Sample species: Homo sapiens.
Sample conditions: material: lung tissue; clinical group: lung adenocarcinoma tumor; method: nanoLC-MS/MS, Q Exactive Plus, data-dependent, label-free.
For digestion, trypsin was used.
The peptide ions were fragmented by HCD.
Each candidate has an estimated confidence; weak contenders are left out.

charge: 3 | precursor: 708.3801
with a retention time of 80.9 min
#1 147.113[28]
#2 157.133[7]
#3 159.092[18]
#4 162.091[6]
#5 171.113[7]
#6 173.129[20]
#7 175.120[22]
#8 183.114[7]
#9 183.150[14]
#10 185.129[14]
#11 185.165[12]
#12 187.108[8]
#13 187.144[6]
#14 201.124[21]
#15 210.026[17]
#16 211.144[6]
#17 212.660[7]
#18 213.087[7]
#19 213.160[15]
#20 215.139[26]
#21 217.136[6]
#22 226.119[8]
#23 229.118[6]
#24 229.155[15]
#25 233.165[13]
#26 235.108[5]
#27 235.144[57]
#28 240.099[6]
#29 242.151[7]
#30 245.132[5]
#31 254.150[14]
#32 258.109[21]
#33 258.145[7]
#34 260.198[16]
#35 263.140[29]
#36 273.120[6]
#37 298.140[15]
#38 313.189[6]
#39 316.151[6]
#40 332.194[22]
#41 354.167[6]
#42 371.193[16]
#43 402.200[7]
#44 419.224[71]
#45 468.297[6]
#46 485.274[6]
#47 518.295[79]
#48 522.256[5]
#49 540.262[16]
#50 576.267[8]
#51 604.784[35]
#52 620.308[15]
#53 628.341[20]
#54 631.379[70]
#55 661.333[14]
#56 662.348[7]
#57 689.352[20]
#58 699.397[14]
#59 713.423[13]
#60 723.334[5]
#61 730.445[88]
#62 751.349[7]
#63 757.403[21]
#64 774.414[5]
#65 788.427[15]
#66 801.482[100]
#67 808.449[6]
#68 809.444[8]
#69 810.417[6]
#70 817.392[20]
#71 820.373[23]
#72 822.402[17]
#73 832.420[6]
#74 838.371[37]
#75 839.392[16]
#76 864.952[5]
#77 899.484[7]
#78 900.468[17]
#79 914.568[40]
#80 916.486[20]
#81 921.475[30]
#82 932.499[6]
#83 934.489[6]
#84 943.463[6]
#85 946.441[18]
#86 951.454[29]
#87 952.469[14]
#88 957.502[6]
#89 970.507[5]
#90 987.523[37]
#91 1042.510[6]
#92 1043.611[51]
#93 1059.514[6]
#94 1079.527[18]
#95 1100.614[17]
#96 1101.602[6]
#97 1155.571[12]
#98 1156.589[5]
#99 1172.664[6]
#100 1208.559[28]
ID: YVNKDMSIQELAVLVSGQK as its M+1 isotope
Assignment confidence: fairly confident, 90%
Modified residues: none | Monoisotopic mass: 2121.1140 Da | Protein match: Periplakin (PPL, O60437) | Organism: Homo sapiens | Neutral mass: 2122.118 Da (M+1 peak) | Stretches of unproven order: Y1-V2, N3-K4, G17-Q18
Explained peaks:
801.482 y8
730.445 y7
518.295 y5
419.224 y4
631.379 y6
235.144 a2
1043.611 y10
914.568 y9
838.371 b7
604.784 b10^2+
263.140 b2
951.454 b8
147.113 y1
1208.559 b10
820.373 b7-H2O
332.194 y3
258.109 internal-QE
201.124 internal-SI
173.129 internal-SI-CO
1079.527 b9
540.262 b9^2+
371.193 internal-IQE
213.160 internal-VL
620.308 b5
661.333 b11^2+
185.129 internal-LA
713.423 y7-NH3
185.165 internal-VL-CO
187.108 internal-VS
809.444 y15^2+
242.151 internal-IQ
402.200 y4-NH3
751.349 b6
183.114 internal-SI-H2O
157.133 internal-LA-CO
258.145 y2-NH3
171.113 internal-AV
240.099 internal-QE-H2O
273.120 internal-SGQ
245.132 b2-H2O
864.952 y16-NH3^2+